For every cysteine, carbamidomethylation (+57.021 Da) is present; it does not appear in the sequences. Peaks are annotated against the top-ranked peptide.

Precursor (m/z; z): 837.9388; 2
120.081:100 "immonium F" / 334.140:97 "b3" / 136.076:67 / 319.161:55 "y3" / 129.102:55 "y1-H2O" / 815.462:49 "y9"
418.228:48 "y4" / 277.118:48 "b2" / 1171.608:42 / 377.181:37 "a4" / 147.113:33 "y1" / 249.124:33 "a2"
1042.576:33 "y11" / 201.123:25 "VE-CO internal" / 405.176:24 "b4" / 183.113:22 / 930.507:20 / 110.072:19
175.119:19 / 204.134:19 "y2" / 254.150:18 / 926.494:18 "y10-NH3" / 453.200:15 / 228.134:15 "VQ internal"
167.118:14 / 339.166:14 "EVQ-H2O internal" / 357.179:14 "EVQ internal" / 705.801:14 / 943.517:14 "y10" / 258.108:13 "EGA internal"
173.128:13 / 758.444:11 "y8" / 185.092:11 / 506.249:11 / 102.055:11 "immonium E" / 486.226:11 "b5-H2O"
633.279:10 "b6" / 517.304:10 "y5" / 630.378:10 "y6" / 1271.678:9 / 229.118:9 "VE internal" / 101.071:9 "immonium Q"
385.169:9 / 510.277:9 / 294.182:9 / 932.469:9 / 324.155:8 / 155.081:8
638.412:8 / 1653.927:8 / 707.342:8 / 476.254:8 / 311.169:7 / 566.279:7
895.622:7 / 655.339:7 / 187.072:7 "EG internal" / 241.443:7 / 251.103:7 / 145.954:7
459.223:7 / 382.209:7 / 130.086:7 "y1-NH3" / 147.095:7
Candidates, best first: {"FEGAVEVQGGALVVN[Deamidated]GK": "99%"}
Formula: C74H119N19O25 | Calculated monoisotopic mass: 1673.8625 Da | Mass error: +0.4 ppm | Matched intensity: 65% | Bonds covered: 13 of 16 | Protein match: Glyceraldehyde-3-phosphate dehydrogenase, cytosolic (P10097) | Residues: 54-70 | Precursor neutral mass: 1673.863 Da | Order not shown by the fragments: F1-E2, V5-E6, G10-A11

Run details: Organism of origin: Trypanosoma brucei. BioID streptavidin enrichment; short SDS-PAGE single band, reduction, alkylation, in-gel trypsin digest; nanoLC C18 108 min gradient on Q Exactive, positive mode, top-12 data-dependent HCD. The protease here was trypsin. Instrument = Q Exactive. Fragments with a clear isotope pattern were recalculated as singly charged ions.